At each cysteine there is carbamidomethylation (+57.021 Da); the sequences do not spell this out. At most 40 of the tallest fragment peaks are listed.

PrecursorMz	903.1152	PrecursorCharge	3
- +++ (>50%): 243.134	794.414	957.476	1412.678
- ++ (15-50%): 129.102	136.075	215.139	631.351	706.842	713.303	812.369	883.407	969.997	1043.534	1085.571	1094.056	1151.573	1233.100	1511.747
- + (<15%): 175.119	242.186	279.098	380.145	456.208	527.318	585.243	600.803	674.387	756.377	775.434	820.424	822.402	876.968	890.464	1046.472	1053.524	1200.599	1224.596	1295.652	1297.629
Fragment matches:
136.08: Y immonium
175.12: y(1)
215.14: a(2)
242.19: LK internal
243.13: b(2)
279.10: YD internal
380.15: YDT internal
456.21: PN[Deamidated]DK internal
600.80: y(10)(2+)
631.35: y(6)
706.84: y(12)(2+)
756.38: y(13)(2+)
794.41: y(7)
820.42: y(14)(2+)
822.40: y(21)(3+)
876.97: y(15)(2+)
957.48: y(8)
970.00: y(17)(2+)
1043.53: y(18)(2+)
1085.57: y(9)
1094.06: y(19)(2+)
1151.57: y(20)(2+)
1200.60: y(10)
1224.60: y(21)-NH3(2+)
1233.10: y(21)(2+)
1295.65: b(11)
1297.63: y(22)(2+)
1412.68: y(12)
1511.75: y(13)
Call: IEYDTFGELKVPN[Deamidated]DKYYGAQTVR
Certainty: 0.98
Other contenders: none
Modifications: deamidation on N13
Elemental formula: C123H183N29O40
Calculated monoisotopic mass: 2706.3177 Da
Precursor error: +2.2 ppm
Share of listed intensity explained: 81%
Cleavages seen: 16 of 22
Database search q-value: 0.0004
Residues whose order the peaks leave open: G7-E8, P12-N13, G18-V22

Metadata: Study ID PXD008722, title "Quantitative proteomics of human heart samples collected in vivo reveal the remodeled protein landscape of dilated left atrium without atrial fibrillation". Source organism: Homo sapiens. The sample: material: right atrium biopsy; clinical group: mitral valve regurgitation; fraction: 4. Protein cleavage by trypsin. MS2 spectra: HCD, acquired on Q Exactive.